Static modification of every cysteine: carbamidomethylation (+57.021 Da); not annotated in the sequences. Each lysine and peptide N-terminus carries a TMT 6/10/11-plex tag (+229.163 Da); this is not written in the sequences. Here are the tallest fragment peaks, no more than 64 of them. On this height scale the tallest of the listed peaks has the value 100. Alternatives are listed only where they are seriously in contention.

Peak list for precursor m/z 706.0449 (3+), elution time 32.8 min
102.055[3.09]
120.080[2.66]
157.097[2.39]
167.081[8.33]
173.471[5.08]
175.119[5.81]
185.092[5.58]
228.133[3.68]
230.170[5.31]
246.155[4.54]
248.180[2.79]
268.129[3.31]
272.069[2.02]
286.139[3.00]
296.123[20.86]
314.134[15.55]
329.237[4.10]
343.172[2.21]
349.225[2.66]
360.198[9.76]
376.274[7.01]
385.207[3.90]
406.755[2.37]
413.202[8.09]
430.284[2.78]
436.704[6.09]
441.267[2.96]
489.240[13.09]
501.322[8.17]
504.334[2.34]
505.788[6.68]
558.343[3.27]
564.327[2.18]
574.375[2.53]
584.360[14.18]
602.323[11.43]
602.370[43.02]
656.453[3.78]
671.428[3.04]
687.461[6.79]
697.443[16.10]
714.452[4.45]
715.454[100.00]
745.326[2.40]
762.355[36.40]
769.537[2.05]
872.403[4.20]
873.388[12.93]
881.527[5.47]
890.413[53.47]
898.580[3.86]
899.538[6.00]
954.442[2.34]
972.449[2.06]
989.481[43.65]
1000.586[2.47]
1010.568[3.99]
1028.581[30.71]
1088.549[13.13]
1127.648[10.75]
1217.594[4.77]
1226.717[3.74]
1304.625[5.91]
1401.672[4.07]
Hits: {"VTATLPSEVVQCLENAR": 0.99}
Chemical formula: C87[13C]4H155N24[15N]O30S | Theoretical neutral mass: 2115.1197 Da | Share of listed intensity explained: 89% | Bonds covered: 16 of 16 | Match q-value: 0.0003 | Organism: Chaetomium thermophilum | Measured neutral mass: 2115.113 Da
Peak labels: b5 at 715.45; y7 at 890.41; y8 at 989.48; b4 at 602.37; y6 at 762.36; b8 at 1028.58; internal PSE-H2O at 296.12; b5-H2O at 697.44; internal PSE at 314.13; b4-H2O at 584.36; y9 at 1088.55; y4 at 489.24; y7-NH3 at 873.39; y5 at 602.32; b9 at 1127.65; y3 at 360.20; internal PS-H2O at 167.08; b3 at 501.32; internal PSEV at 413.20; a5 at 687.46; y7-H2O^2 at 436.70; b7 at 899.54; y11 at 1304.63; y1 at 175.12; internal PS at 185.09; b7-H2O at 881.53; whole tag at 230.17; y10 at 1217.59; y2 at 246.16; y7-H2O at 872.40; b1 at 329.24; y12 at 1401.67; b8-H2O at 1010.57; b10 at 1226.72; internal VQ at 228.13; imm. E at 102.06; b2 at 430.28; a4 at 574.38; a8 at 1000.59; y6-NH3 at 745.33; internal PS-CO at 157.10; y3-NH3 at 343.17; y8-NH3 at 972.45

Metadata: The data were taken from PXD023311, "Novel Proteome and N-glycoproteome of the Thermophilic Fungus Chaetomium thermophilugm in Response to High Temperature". Derived from Thermochaetoides thermophila. Sample conditions: strain: CGMCC 3.17990; material: mycelium; medium: CCM medium; time: 3 days growth; temperature: 30, 50 and 55 °C mixed in one TMT set; fraction: 7. Proteins were cut into peptides with trypsin. Peptides were fragmented with HCD and the spectra were recorded on Q Exactive Plus.